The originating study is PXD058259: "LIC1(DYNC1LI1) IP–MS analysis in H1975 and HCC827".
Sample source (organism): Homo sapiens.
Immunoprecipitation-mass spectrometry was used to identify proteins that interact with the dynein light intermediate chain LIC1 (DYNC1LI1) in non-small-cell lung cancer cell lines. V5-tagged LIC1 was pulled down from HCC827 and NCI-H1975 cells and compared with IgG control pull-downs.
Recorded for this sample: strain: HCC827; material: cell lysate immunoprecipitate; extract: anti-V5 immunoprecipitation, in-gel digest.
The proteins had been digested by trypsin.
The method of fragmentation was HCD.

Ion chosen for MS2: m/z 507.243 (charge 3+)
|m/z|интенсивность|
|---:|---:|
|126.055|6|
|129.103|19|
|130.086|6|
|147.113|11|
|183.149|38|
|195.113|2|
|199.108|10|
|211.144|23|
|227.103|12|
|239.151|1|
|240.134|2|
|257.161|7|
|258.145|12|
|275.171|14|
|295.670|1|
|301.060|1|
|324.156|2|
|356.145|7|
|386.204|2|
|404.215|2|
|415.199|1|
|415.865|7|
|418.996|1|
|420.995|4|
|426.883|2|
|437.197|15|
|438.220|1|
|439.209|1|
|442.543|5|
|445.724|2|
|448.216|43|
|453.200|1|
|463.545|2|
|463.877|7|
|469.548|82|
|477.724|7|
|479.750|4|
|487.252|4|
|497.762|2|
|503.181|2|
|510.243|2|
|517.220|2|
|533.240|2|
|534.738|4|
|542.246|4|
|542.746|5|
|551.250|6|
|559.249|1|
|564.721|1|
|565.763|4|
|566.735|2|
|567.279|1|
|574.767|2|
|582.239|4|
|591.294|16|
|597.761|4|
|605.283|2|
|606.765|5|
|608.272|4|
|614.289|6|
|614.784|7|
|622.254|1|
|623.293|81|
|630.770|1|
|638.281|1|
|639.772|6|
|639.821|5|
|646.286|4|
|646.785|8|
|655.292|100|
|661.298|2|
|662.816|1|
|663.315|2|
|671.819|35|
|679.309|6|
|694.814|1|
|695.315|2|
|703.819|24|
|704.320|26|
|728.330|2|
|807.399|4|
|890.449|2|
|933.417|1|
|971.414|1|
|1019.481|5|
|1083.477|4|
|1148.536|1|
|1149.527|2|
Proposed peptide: IPPEEM[+15.9949]KQM[+15.9949]EQK
Estimated confidence: 99%
Modifications: oxidation on M6 and oxidation on M9
Elemental formula: C63H106N16O23S2
Calculated monoisotopic mass: 1518.7058 Da
Backbone bonds with an ion: 11 of 11
Protein match: Cytoplasmic dynein 1 light intermediate chain 1 (DYNC1LI1, Q9Y6G9)
Location: 178-189
Species: Homo sapiens
Residues whose order the peaks leave open: none
Assigned peaks: y1 +K 147.113, y2 +Q 275.171, y3 +E 404.215, y4 +M[+15.9949] 551.250, y5 +Q 679.309, y6 +K 807.399, y7++ +M[+15.9949] 477.724, y8 +E 1083.477, y8++ 542.246, y9++ +E 606.765, y10++ +P 655.292, y10+++ 437.197, y11++ +P 703.819, y11+++ 469.548, b2 +IP 211.144, y1-H2O 129.103, y1-NH3 130.086, y2-H2O 257.161, y2-NH3 258.145, y3-H2O 386.204, y4-CH4SO 487.252, y4-H2O 533.240, y5-H2O 661.298, y7-CH4SO++ 445.724, y8-CH4SO 1019.481, y8-CH4SO++ 510.243, y9-CH4SO++ 574.767, y9-H2O++ 597.761, y10-CH4SO++ 623.293, y10-H2O++ 646.286, y10-NH3++ 646.785, y11-CH4SO++ 671.819, y11-H2O++ 694.814, a2 183.149, internal PPE 324.156, internal PEE 356.145, internal PPEE 453.200, internal PEEM[+15.9949] 503.181, internal PPEEM[+15.9949]K 728.330, y8++ iso1 542.746, y11-H2O++ iso1 695.315, y11++ iso1 704.320